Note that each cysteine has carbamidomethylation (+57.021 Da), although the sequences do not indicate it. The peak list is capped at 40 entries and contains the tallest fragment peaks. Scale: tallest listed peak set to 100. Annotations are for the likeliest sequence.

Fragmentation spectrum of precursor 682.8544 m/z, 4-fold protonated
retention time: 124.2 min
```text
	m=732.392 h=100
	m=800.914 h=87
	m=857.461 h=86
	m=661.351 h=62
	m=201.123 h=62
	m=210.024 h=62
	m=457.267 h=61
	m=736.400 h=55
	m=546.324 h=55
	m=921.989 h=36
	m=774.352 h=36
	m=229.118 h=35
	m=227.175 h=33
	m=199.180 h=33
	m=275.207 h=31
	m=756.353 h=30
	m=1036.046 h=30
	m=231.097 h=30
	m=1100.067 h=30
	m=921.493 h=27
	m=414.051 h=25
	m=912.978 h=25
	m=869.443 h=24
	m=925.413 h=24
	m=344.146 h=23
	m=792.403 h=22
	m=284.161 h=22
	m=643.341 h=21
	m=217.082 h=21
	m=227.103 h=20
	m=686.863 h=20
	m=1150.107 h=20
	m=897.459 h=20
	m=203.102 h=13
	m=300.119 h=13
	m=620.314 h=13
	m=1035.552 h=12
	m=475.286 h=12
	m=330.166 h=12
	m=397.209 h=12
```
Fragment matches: 275.207 is y_2, 475.286 is y_4, 546.324 is y_5, 661.351 is y_6, 732.392 is y_7, 686.863 is y_13^2, 736.400 is y_14^2, 800.914 is y_15^2, 857.461 is y_16^2, 921.493 is y_17^2, 1035.552 is y_19^2, 1100.067 is y_20^2, 201.123 is b_2, 774.352 is b_7, 643.341 is y_6-H2O, 792.403 is y_15-NH3^2, 912.978 is y_17-NH3^2, 284.161 is b_3-H2O, 756.353 is b_7-H2O, 203.102 is int. TE-CO, 229.118 is int. EV, 231.097 is int. TE, 330.166 is int. TEV, 344.146 is int. VED, 921.989 is y_17^2 iso1, 1036.046 is y_19^2 iso1
Match: LSTEVEDLQLEVDRANAIAN[Deamidated]AAEKK
Estimated confidence: 99%
Modified residues: deamidation on N20 | Monoisotopic mass: 2727.3927 Da | Error: -1.5 ppm | Intensity explained: 72% | Backbone bonds with an ion: 14 of 24 | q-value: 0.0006 | Stretches of unproven order: L1-S2, T3-V5, D13-I18, A22-E23

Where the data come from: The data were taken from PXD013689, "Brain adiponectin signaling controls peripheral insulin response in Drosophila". Species sampled: Drosophila melanogaster. Experimental condition: material: whole larvae lysate; extract: anti-Myc immunoprecipitation. Digestion protease: trypsin. The instrument in this experiment was Q Exactive.